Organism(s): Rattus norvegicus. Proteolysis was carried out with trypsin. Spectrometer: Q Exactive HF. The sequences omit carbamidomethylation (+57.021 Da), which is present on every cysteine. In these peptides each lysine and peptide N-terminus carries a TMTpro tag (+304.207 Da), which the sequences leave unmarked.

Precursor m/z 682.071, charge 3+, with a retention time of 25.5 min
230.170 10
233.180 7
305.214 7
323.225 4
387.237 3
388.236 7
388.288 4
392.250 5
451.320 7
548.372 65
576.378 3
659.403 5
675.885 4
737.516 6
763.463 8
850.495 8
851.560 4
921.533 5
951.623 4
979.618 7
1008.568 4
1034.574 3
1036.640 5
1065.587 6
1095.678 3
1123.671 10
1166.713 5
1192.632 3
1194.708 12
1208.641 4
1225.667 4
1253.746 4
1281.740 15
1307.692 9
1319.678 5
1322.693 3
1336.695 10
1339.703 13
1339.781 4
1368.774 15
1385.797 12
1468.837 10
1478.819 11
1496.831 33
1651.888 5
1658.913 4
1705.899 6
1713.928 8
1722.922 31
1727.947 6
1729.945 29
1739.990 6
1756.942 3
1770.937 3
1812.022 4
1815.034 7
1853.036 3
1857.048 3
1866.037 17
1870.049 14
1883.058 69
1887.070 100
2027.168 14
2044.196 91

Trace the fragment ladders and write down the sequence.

Precursor: m/z 682.071; charge: 3+; neutral mass: 2043.191 Da.

We read the y series from the C-terminus, starting from water plus a proton (19.018):
y1 451.320: +432.302 = K(+304.21)
y2 548.372: +97.052 = P
y4 763.463: +215.091 = a gap that could be N + T, or Q + S
y5 850.495: +87.032 = S
y6 921.533: +71.038 = A
y7 1008.568: +87.035 = S
y8 1065.587: +57.019 = G
y10 1307.692: +242.105 = a gap that could be N + Q
Last y ion to MH+: 736.51 = K(+304.21) with the terminal +304.21

b ions, from the N-terminus, starting at a proton (1.007):
b1 737.516: +736.509 = K(+304.21) with the terminal +304.21
b2 851.560: +114.044 = N
b3 979.618: +128.058 = Q
b4 1036.640: +57.022 = G
b5 1123.671: +87.031 = S
b6 1194.708: +71.037 = A
b7 1281.740: +87.032 = S
b8 1368.774: +87.034 = S
b9 1496.831: +128.057 = Q
(MH+ - H2O) less the final b ion: 529.36 = a gap that could be K(+304.21) + P

The peptide matched here is KNQGSASSQPK; its mass is calculated as 2043.189 Da.

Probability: 99%
Annotation:
  305.214 tag ion
  451.320 y1
  548.372 y2
  659.403 y3-NH3
  675.885 b8-H2O²⁺
  737.516 b1
  763.463 y4
  850.495 y5
  851.560 b2
  921.533 y6
  951.623 a3
  979.618 b3
  1008.568 y7
  1036.640 b4
  1065.587 y8
  1095.678 a5
  1123.671 b5
  1166.713 a6
  1194.708 b6
  1253.746 a7
  1281.740 b7
  1307.692 y10
  1368.774 b8
  1468.837 a9
  1478.819 b9-H2O
  1496.831 b9
  2044.196 parent